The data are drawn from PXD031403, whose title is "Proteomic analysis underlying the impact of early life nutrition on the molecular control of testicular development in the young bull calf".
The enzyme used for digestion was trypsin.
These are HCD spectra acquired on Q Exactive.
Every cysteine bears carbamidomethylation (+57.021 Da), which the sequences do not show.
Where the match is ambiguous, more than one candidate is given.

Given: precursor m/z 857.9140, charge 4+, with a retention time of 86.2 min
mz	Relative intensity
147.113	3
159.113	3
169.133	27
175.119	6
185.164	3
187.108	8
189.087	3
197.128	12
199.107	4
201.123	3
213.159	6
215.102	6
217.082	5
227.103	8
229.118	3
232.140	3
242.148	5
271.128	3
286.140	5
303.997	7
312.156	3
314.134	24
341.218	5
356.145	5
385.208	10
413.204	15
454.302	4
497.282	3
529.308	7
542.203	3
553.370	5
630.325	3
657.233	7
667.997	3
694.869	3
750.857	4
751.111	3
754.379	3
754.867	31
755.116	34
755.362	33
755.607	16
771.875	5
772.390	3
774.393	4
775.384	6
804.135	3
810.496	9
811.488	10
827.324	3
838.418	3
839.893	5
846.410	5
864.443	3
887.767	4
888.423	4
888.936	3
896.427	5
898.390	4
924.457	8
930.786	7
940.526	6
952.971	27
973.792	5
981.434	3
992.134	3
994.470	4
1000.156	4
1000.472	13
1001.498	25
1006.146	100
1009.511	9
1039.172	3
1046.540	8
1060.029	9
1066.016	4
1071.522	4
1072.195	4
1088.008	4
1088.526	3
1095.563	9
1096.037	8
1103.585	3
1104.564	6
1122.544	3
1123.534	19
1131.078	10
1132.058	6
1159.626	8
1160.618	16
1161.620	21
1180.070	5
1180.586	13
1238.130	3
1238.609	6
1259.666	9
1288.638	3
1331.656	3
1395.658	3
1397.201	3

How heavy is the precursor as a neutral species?
3427.627 Da, obtained as 4 × (m/z − 1.00728).

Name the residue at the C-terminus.
That is arginine (R).

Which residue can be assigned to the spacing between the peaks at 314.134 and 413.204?
Peak-to-peak difference 99.070; matches valine (V), residue mass 99.068.

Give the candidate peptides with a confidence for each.
TDPVPEEGEDVAATIGATETLSEEEREELRR
P(correct): 99%
Runners-up: -

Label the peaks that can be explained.
175.119 is y1, 838.418 is y13(2+), 888.936 is y14(2+), 924.457 is y15(2+), 952.971 is y16(2+), 1009.511 is y17(2+), 1060.029 is y18(2+), 1095.563 is y19(2+), 1131.078 is y20(2+), 754.379 is y20(3+), 1180.586 is y21(2+), 1238.130 is y22(2+), 887.767 is y24(3+), 1395.658 is y25(2+), 930.786 is y25(3+), 973.792 is y26(3+), 1006.146 is y27(3+), 1039.172 is y28(3+), 1071.522 is y29(3+), 217.082 is b2, 314.134 is b3, 413.204 is b4, 1122.544 is y20-NH3(2+), 189.087 is a2, 286.140 is a3, 385.208 is a4, 242.148 is int VAA, 312.156 is int DPV, 356.145 is int PEE, 657.233 is int PEEGED

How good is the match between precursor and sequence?
Theory gives m/z 857.9129; the error is then +1.2 ppm.

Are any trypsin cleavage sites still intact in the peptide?
It contains 2, located after R26 and R30.